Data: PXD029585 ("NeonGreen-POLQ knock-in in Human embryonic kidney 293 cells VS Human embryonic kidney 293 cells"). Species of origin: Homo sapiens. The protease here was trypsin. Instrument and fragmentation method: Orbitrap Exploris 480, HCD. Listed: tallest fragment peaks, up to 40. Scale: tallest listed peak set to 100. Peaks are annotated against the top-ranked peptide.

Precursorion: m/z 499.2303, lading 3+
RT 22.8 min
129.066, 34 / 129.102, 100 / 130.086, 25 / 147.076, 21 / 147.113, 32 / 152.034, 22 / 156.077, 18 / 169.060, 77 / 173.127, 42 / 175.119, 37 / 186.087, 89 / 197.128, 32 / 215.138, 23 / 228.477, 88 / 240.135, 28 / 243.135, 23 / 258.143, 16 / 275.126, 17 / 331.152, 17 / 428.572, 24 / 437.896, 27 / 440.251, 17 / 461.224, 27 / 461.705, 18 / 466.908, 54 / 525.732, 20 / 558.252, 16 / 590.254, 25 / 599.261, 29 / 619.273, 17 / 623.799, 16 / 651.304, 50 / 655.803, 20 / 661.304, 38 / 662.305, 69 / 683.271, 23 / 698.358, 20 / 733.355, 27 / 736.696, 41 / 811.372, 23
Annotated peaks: y1+ +K at 147.11, y5+ at 683.27, y6+ +K at 811.37, y9++ +EEQ at 599.26, y10++ +I at 655.80, b2+ +GQ at 186.09, y1-H2O+ at 129.10, y1-NH3+ at 130.09, y2-H2O+ at 258.14, y5-CH4SO+ at 619.27, y7-NH3++ at 461.71, y8-H2O++ at 525.73, y9-H2O++ at 590.25, y10-CH4SO++ at 623.80, b2-NH3+ at 169.06
First choice: GQIEEQKEMM(+15.99)EK, about even; or GQIEEQKEM(+15.99)MEK, about even
The fragments leave the site open.
Source protein: Pre-mRNA-processing factor 6 (PRPF6, O94906)
Location: 716-727
Neutral mass: 1494.669 Da